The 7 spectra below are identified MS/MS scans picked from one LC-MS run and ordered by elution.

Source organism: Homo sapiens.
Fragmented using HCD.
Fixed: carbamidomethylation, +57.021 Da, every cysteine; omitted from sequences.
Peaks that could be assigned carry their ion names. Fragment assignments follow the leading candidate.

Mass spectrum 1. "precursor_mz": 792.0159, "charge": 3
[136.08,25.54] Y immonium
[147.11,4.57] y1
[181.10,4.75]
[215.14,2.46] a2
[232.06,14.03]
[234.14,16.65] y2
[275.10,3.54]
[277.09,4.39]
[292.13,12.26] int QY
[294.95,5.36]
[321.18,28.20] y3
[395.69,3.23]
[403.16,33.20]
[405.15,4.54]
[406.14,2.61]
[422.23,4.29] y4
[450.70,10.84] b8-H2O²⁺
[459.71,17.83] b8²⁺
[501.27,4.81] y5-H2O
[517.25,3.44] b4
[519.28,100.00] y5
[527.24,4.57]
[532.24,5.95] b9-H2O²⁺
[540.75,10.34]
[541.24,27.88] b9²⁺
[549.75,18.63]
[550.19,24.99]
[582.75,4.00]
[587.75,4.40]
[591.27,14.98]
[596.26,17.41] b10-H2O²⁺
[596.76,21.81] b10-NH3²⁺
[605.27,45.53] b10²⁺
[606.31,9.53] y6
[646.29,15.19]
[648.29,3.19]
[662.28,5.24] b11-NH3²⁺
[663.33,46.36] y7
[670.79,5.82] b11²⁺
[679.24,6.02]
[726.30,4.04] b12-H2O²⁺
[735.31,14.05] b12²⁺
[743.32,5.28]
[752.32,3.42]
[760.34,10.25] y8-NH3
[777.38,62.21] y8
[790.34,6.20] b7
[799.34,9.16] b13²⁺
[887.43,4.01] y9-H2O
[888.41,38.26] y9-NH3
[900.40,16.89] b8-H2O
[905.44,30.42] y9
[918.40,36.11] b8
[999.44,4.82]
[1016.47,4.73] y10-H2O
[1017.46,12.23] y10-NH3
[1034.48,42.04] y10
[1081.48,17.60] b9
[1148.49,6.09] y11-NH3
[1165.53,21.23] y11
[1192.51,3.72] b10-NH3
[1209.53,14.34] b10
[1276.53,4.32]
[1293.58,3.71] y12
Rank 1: ELHHESGQYQMEQNGSPTSSK (prob. 0.99)
Mods: none | Calculated monoisotopic mass: 2373.0292 Da | Precursor mass error: -1.4 ppm | Bonds covered: 15 of 20

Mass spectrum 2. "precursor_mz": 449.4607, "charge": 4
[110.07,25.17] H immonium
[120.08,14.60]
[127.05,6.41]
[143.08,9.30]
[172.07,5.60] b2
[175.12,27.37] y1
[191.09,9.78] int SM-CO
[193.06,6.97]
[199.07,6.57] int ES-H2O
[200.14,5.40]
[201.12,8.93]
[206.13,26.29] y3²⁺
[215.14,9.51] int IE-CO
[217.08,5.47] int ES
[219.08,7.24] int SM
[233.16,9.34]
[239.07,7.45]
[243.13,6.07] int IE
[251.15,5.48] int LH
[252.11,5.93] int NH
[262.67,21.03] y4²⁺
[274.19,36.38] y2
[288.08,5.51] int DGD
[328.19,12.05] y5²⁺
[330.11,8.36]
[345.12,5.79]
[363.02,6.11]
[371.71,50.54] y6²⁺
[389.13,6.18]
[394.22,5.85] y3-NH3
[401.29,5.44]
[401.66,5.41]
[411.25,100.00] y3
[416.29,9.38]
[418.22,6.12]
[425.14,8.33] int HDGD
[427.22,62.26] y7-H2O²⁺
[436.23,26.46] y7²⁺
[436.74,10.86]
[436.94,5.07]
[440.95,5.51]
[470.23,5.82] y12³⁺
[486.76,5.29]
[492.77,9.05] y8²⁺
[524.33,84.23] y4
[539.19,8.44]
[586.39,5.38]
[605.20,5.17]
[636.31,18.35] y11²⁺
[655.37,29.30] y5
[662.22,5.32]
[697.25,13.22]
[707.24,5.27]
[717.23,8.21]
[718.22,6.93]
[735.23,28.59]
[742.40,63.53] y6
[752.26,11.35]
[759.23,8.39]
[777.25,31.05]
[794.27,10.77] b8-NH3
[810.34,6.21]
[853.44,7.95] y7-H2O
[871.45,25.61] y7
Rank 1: NGTNHDGDIESMLHVR (prob. 0.99)
Mods: none | Calculated monoisotopic mass: 1793.8115 Da | Precursor mass error: +1.2 ppm | Bonds covered: 11 of 15

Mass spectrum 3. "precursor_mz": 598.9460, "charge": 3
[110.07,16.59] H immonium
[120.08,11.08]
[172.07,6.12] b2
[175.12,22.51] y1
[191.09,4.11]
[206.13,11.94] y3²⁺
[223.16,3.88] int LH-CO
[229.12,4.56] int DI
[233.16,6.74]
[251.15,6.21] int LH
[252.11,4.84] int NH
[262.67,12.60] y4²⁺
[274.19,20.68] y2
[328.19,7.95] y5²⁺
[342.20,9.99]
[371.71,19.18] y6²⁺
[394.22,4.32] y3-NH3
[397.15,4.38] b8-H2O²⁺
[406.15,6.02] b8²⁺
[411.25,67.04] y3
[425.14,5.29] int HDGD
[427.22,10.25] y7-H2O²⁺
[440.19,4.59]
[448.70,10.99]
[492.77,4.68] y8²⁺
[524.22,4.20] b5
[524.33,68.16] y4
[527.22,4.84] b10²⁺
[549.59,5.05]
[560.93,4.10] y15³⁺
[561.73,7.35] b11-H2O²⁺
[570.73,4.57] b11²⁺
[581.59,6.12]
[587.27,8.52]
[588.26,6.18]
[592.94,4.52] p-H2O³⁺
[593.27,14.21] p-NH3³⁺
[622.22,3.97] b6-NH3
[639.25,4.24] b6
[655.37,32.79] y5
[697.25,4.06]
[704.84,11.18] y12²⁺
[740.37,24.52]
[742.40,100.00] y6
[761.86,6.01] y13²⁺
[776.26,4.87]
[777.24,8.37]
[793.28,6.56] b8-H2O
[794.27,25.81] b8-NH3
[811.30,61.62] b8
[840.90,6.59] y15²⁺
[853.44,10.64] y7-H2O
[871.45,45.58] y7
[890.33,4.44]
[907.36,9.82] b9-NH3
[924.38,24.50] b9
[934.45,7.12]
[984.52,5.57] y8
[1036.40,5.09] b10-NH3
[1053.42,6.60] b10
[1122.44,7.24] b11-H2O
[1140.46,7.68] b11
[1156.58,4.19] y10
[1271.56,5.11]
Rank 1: NGTNHDGDIESMLHVR (prob. 0.99)
Mods: none | Calculated monoisotopic mass: 1793.8115 Da | Precursor mass error: +2.6 ppm | Bonds covered: 14 of 15

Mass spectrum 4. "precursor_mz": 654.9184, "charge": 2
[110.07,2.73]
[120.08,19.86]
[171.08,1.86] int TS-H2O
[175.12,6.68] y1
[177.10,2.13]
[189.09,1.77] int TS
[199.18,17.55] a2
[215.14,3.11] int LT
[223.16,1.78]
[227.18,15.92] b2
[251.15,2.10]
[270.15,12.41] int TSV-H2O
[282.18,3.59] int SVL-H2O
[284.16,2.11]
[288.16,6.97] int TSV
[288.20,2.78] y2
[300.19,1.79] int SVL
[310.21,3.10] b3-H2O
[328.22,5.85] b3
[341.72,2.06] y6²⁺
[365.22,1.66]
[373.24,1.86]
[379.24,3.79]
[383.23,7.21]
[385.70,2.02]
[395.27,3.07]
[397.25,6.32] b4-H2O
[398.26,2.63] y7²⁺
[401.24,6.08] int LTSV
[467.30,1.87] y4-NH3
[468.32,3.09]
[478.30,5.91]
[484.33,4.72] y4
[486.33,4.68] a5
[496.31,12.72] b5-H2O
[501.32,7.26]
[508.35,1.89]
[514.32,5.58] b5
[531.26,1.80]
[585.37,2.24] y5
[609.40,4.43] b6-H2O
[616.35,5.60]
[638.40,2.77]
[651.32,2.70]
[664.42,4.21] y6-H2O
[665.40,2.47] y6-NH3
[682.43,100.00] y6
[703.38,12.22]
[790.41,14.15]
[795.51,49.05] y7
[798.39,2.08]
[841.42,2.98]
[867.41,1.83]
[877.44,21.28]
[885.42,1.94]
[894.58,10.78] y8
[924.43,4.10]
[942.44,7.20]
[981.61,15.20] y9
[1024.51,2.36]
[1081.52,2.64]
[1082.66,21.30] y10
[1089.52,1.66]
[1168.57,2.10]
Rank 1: LLTSVLPTPVLR (prob. 0.99)
Mods: none | Calculated monoisotopic mass: 1307.8177 Da | Precursor mass error: +3.5 ppm | Bonds covered: 9 of 11

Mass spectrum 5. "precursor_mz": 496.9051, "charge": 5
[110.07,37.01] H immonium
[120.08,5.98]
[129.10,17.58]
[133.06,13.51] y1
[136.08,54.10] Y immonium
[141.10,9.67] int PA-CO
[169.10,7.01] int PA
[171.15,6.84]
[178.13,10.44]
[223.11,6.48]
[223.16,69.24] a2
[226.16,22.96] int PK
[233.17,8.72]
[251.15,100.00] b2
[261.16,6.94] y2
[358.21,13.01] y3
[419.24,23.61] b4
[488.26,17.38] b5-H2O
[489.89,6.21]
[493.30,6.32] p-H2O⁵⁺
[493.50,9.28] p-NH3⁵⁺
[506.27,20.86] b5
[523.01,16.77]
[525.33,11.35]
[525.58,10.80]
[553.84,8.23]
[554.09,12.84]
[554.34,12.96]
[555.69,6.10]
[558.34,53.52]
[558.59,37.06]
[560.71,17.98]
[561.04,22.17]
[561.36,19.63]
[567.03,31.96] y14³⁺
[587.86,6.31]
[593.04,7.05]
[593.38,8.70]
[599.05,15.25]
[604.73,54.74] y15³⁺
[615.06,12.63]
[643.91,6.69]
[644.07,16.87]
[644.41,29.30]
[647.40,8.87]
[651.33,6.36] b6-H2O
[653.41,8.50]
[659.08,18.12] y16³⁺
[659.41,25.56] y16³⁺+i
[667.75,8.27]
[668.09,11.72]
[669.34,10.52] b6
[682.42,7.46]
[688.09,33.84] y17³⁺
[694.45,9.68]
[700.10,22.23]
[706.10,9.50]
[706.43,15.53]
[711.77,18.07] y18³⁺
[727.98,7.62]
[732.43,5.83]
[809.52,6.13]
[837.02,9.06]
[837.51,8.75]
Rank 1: HLPASYLYRVVLLRLKLSPKN (prob. 0.90)
Mods: none | Calculated monoisotopic mass: 2479.4791 Da | Precursor mass error: +4.0 ppm | Bonds covered: 9 of 20

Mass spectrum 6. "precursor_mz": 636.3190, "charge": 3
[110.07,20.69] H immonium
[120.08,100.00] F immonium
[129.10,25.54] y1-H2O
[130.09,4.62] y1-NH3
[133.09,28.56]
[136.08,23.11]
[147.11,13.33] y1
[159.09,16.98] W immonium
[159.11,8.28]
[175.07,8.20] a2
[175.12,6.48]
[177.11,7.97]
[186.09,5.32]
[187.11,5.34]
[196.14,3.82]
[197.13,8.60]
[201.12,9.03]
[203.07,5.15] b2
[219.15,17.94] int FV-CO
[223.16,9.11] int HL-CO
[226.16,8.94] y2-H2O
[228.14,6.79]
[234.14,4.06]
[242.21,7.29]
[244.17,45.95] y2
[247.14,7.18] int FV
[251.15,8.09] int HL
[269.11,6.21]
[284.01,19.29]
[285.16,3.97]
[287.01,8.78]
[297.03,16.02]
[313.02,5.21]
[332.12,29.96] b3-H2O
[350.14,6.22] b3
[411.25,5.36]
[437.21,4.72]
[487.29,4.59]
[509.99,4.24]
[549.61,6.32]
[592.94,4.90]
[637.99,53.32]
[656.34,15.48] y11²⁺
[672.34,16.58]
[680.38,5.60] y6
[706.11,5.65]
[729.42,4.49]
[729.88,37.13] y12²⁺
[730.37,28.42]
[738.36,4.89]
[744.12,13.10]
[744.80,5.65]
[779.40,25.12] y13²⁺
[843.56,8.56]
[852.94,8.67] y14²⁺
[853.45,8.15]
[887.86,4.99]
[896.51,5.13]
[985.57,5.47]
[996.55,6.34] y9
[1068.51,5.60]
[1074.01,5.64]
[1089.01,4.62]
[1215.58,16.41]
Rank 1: DSFVFWETSKGEHLPK (prob. 0.99)
Mods: none | Calculated monoisotopic mass: 1905.9261 Da | Precursor mass error: +4.7 ppm | Bonds covered: 8 of 15

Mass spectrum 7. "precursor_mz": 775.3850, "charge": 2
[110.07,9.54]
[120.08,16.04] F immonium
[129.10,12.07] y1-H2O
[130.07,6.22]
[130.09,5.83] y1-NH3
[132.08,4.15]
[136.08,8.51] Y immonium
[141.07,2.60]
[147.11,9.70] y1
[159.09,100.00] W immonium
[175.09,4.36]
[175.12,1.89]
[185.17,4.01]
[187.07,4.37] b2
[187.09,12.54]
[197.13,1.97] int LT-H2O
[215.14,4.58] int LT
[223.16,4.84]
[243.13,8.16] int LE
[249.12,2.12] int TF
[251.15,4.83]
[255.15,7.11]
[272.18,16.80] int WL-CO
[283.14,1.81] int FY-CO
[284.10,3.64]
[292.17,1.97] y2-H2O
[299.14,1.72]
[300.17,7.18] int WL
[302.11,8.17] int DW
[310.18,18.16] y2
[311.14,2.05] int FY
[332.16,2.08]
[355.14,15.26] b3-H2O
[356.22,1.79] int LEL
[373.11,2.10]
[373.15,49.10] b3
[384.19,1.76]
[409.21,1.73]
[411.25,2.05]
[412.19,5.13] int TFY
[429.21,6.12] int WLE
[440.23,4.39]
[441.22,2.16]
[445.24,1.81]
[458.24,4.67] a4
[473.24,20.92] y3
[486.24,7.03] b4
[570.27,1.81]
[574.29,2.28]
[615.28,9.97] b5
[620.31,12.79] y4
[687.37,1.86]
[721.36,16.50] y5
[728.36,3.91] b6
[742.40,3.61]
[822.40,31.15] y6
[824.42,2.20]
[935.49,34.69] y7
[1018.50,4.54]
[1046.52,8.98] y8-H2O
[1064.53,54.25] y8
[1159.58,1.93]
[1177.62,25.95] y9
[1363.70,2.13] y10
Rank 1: ADWLELTTFYYK (prob. 0.99)
Mods: none | Calculated monoisotopic mass: 1548.7500 Da | Precursor mass error: +3.5 ppm | Bonds covered: 10 of 11